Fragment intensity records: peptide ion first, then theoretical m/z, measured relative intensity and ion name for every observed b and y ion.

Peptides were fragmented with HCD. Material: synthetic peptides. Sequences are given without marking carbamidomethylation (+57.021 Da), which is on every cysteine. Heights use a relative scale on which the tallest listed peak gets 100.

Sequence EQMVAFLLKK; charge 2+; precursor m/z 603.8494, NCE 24
[
147.113/21% "y1"
258.108/58% "b2"
275.208/21% "y2"
388.292/11% "y3"
389.149/21% "b3"
475.299/16% "y8²⁺"
488.217/11% "b4"
501.376/16% "y4"
539.328/16% "y9²⁺"
648.444/32% "y5"
719.481/100% "y6"
818.550/58% "y7"
949.590/95% "y8"
]

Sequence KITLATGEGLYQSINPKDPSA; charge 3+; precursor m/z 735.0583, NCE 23
[
177.087/7% "y2"
242.186/3% "b2"
274.140/31% "y3"
307.661/9% "y6²⁺"
343.234/5% "b3"
364.682/7% "y7²⁺"
389.167/13% "y4"
421.224/4% "y8²⁺"
436.248/3% "b9²⁺"
456.318/7% "b4"
492.790/4% "b10²⁺"
517.262/8% "y5"
527.355/10% "b5"
528.770/11% "y10²⁺"
574.322/11% "b11²⁺"
610.301/7% "y11²⁺"
614.314/100% "y6"
628.403/8% "b6"
638.351/20% "b12²⁺"
681.867/36% "b13²⁺"
728.357/74% "y7"
738.409/5% "b14²⁺"
795.430/18% "b15²⁺"
814.467/7% "b8"
841.441/18% "y8"
871.488/12% "b9"
874.429/3% "y17²⁺"
908.004/3% "b17²⁺"
928.473/32% "y9"
965.518/48% "b18²⁺"
984.572/40% "b10"
1014.044/6% "b19²⁺"
1056.532/8% "y10"
1057.560/17% "b20²⁺"
1147.636/18% "b11"
1219.595/3% "y11"
1275.694/6% "b12"
1362.726/4% "b13"
]

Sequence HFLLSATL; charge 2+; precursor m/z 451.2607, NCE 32
[
132.102/85% "y1"
233.150/54% "y2"
285.135/100% "b2"
398.219/51% "b3"
511.303/47% "b4"
598.335/31% "b5"
669.372/33% "b6"
]

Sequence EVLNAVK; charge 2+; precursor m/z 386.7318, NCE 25
[
147.113/27% "y1"
216.134/3% "y4²⁺"
229.118/11% "b2"
246.181/25% "y2"
272.676/40% "y5²⁺"
317.218/40% "y3"
322.211/3% "y6²⁺"
431.261/78% "y4"
456.245/1% "b4"
544.345/100% "y5"
643.414/4% "y6"
]

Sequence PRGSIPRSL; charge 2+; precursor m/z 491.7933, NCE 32
[
132.102/35% "y1"
219.134/19% "y2"
254.161/41% "b2"
304.679/6% "b6²⁺"
382.730/58% "b7²⁺"
398.215/6% "b4"
426.246/22% "b8²⁺"
443.267/17% "y8²⁺"
472.288/25% "y4"
511.299/70% "b5"
585.372/9% "y5"
672.404/11% "y6"
729.425/100% "y7"
]

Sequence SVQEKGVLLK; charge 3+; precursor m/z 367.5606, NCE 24
[
147.113/35% "y1"
187.108/40% "b2"
187.144/2% "y3²⁺"
260.197/18% "y2"
315.166/2% "b3"
329.237/5% "y6²⁺"
373.281/18% "y3"
393.758/10% "y7²⁺"
457.787/100% "y8²⁺"
472.349/5% "y4"
507.321/43% "y9²⁺"
529.371/18% "y5"
629.325/5% "b6"
657.466/10% "y6"
728.394/5% "b7"
786.508/8% "y7"
841.478/2% "b8"
]

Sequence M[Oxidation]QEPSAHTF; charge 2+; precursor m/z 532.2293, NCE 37
[
166.086/26% "y1"
238.119/5% "y4²⁺"
267.134/34% "y2"
276.101/73% "b2"
330.161/15% "y6²⁺"
394.682/5% "y7²⁺"
399.166/3% "b7²⁺"
404.193/53% "y3"
405.144/56% "b3"
475.230/12% "y4"
562.262/18% "y5"
659.315/100% "y6"
788.357/8% "y7"
916.416/3% "y8"
]

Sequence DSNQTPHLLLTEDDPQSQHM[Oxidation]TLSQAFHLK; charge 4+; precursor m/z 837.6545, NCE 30
[
147.113/14% "y1"
203.066/9% "b2"
317.109/7% "b3"
397.256/5% "y3"
445.168/7% "b4"
447.209/5% "b8²⁺"
546.215/7% "b5"
590.298/19% "y15³⁺"
664.843/7% "y11²⁺"
743.680/5% "y19³⁺"
772.388/16% "y13²⁺"
830.452/19% "y7"
884.944/100% "y15²⁺"
893.411/5% "b8"
902.450/14% "y23³⁺"
934.801/7% "y24³⁺"
942.457/21% "y16²⁺"
968.483/26% "y25³⁺"
999.971/33% "y17²⁺"
1006.495/26% "b9"
1049.184/7% "y27³⁺"
1064.492/30% "y18²⁺"
1115.016/42% "y19²⁺"
1119.579/19% "b10"
1171.558/19% "y20²⁺"
1228.100/16% "y21²⁺"
]

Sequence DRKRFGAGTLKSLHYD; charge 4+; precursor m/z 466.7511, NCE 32
[
134.045/4% "y1"
278.669/2% "b4²⁺"
297.108/19% "y2"
317.645/2% "y5²⁺"
330.514/1% "b9³⁺"
381.693/3% "y6²⁺"
434.167/14% "y3"
439.918/4% "b12³⁺"
444.744/7% "b8²⁺"
477.612/4% "b13³⁺"
495.267/30% "b9²⁺"
523.299/100% "b14³⁺"
547.251/3% "y4"
551.809/27% "b10²⁺"
577.653/2% "b15³⁺"
583.657/3% "y15³⁺"
615.857/6% "b11²⁺"
634.283/17% "y5"
715.915/2% "b13²⁺"
762.378/6% "y6"
]

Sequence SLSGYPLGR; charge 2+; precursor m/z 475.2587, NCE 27
[
175.119/1% "y1"
201.123/24% "b2"
221.642/3% "y4²⁺"
288.155/4% "b3"
303.174/2% "y5²⁺"
345.177/1% "b4"
345.224/1% "y3"
375.201/1% "y7²⁺"
442.277/44% "y4"
508.240/2% "b5"
605.341/7% "y5"
662.362/20% "y6"
749.394/100% "y7"
]

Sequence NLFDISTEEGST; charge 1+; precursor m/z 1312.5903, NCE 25
[
228.134/18% "b2"
375.203/18% "b3"
393.162/9% "y4"
490.230/100% "b4"
522.204/8% "y5"
603.314/82% "b5"
623.252/21% "y6"
690.346/45% "b6"
710.284/50% "y7"
791.393/16% "b7"
823.368/21% "y8"
920.436/55% "b8"
938.395/14% "y9"
1049.479/73% "b9"
1085.463/17% "y10"
1106.500/34% "b10"
1193.532/41% "b11"
1198.547/3% "y11"
]

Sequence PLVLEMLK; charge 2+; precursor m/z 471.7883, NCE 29
[
147.113/14% "y1"
211.144/55% "b2"
260.197/8% "y2"
310.213/14% "b3"
391.237/12% "y3"
520.280/11% "y4"
552.339/8% "b5"
633.364/36% "y5"
683.380/4% "b6"
732.432/100% "y6"
845.516/50% "y7"
]

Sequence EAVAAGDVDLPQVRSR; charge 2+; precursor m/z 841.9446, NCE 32
[
175.119/12% "y1"
201.087/26% "b2"
262.151/5% "y2"
300.155/23% "b3"
371.193/17% "b4"
442.230/10% "b5"
485.775/8% "y8²⁺"
499.251/5% "b6"
517.320/2% "y4"
535.309/100% "y9²⁺"
592.823/4% "y10²⁺"
614.278/14% "b7"
621.333/7% "y11²⁺"
645.379/2% "y5"
656.852/12% "y12²⁺"
692.371/18% "y13²⁺"
713.346/5% "b8"
741.905/12% "y14²⁺"
742.432/24% "y6"
777.423/29% "y15²⁺"
828.373/21% "b9"
855.516/85% "y7"
941.457/2% "b10"
970.543/6% "y8"
1069.611/7% "y9"
1184.638/2% "y10"
1241.660/10% "y11"
1312.697/7% "y12"
1383.734/7% "y13"
1421.738/4% "b14"
1508.770/2% "b15"
]

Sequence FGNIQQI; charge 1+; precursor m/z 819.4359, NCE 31
[
132.102/5% "y1"
205.097/12% "b2"
260.160/10% "y2"
319.140/100% "b3"
388.219/10% "y3"
432.224/34% "b4"
560.283/15% "b5"
688.341/6% "b6"
]